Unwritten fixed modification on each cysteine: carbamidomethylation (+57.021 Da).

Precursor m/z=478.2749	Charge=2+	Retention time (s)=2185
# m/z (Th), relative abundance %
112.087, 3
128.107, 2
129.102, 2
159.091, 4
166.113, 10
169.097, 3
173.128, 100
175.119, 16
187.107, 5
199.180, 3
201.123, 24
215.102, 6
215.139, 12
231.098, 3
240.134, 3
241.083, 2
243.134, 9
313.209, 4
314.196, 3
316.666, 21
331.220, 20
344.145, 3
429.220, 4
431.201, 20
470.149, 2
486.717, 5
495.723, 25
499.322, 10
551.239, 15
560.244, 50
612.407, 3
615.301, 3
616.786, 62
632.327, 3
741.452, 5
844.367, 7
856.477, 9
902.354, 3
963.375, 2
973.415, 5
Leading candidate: VDELPAALK (90%)
Modifications: none; Mass error: -3.5 ppm; Share of listed intensity explained: 9%; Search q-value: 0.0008; Protein match: Protein GOLM2 (Golm2, Q6P2L7); Position in protein: 261-269; Residues the ladder does not order: P5-K9
Fragment assignments:
499.322 y5
856.477 y8
215.102 b2
187.107 a2
741.452 y7
344.145 b3
612.407 y6
129.102 y1-H2O

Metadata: The study's record names Homo sapiens and Mus musculus. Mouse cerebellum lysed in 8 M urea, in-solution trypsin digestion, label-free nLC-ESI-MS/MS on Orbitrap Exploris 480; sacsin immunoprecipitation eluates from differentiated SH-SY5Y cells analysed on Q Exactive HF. Sample details: strain: C57BL/6; material: cerebellum; genotype: wild type; extract: whole tissue lysate (8 M urea); method: Orbitrap Exploris 480. Digestion of the proteins employed trypsin. Fragmentation | HCD.